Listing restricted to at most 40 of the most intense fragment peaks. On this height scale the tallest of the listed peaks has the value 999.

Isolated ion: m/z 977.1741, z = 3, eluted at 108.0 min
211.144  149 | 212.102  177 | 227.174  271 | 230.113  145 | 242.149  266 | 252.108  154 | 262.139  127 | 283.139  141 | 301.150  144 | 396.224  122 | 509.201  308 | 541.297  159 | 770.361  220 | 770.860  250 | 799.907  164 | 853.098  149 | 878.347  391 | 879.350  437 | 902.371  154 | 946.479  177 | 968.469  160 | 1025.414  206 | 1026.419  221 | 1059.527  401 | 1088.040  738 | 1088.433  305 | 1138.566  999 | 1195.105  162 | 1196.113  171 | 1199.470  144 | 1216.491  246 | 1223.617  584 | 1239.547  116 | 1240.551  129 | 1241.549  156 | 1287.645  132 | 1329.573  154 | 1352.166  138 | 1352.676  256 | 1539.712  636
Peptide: ILEQGITGPEGHVLSRPEEVEAEAVNR (good, 90%)
Elemental formula: C125H205N37O44 | Calculated monoisotopic mass: 2928.4941 Da | Share of listed intensity explained: 41% | From protein: Dihydropyrimidinase like 2b (DPYSL2, A0A671Z2J7) | Residues: 297-323 | Species: Sparus aurata | Neutral mass: 2928.500 Da | Residues whose order the peaks leave open: P9-E10, G11-V13, L14-R27
Assignments:
227.17	b2
541.30	b5
799.91	y14^2
946.48	y17^2
1059.53	y19^2
1088.04	y20^2
1138.57	y21^2
1195.11	y22^2
1223.62	y23^2
1287.65	y24^2
1352.17	y25^2
1352.68	y25^2 isotope

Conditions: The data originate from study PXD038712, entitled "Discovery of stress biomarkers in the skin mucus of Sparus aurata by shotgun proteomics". The sample comes from Sparus aurata. Recorded for this sample: material: skin mucus; treatment: hypoxia. Enzyme: trypsin. Source instrument: Q Exactive.